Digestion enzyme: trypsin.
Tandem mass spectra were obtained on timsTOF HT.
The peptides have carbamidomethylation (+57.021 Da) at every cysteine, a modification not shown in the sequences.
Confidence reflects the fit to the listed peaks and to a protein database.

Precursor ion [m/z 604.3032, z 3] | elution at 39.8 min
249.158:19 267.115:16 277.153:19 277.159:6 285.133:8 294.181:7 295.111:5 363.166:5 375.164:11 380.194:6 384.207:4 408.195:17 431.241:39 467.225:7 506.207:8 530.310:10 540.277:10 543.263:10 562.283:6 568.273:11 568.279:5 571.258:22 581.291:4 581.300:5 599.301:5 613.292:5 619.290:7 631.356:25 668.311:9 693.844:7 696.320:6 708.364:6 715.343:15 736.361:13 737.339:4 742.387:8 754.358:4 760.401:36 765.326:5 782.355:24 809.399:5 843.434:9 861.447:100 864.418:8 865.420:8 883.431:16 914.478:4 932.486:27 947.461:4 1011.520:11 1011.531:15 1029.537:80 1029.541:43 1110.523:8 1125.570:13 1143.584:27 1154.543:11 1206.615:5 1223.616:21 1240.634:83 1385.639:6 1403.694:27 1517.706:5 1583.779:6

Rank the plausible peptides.
YIMYPNPATETVHFK
Probability: 0.99

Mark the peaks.
a2: 249.158
MY-CO internal: 267.115
b2: 277.153
HF internal: 285.133
y2: 294.181
MY internal: 295.111
YPN internal: 375.164
PNPA internal: 380.194
b3: 408.195
y3: 431.241
ETVH internal: 467.225
MYPN internal: 506.207
y4: 530.310
a4: 543.263
b4: 571.258
PATETV internal: 599.301
y5: 631.356
b5: 668.311
y12-NH3 2+: 693.844
y6-H2O: 742.387
a6: 754.358
y6: 760.401
b6-NH3: 765.326
b6: 782.355
y7-H2O: 843.434
y7: 861.447
y8-H2O: 914.478
y8: 932.486
y9-H2O: 1011.531
y9: 1029.537
y10-H2O: 1125.570
y10: 1143.584
y11-NH3: 1223.616
y11: 1240.634
y12: 1403.694
b13: 1517.706

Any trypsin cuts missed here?
There are none.

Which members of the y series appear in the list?
y2, y3, y4, y5, y6, y7, y8, y9, y10, y11 and y12.

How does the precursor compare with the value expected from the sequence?
From the calculated m/z, 604.2993, an error of +6.5 ppm follows.